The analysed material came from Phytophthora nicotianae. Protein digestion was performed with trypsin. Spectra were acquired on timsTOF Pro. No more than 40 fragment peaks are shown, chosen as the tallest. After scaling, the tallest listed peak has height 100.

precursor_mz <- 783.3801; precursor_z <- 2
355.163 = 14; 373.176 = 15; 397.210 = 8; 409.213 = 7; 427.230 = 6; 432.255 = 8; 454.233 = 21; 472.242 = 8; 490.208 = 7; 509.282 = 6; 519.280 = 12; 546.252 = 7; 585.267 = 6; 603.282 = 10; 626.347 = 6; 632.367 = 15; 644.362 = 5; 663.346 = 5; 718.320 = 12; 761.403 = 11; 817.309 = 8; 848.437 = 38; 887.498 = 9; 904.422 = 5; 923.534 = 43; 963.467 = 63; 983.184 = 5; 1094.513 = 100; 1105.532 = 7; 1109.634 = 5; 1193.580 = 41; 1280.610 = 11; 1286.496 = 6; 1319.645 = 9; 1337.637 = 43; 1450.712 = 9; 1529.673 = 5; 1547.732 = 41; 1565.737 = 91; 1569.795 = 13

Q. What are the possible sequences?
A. DLGSVMDSELSGDLK
Estimated confidence: almost certain, 99%

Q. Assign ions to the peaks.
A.
1094.513: y10
1565.737: parent
963.467: y9
1337.637: y13
1193.580: y11
848.437: y8
454.233: b5-H2O
632.367: y6
373.176: b4
355.163: b4-H2O
718.320: b7
519.280: y5
1280.610: y12
761.403: y7
603.282: b6
1319.645: y13-H2O
1450.712: y14
472.242: b5
432.255: y4
585.267: b6-H2O

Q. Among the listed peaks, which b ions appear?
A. b4, b5, b6 and b7.

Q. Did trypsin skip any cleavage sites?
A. No, none.

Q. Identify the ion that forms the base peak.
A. mz=1094.513; ion=y10; description=the last 10 residues (MDSELSGDLK), charge 1+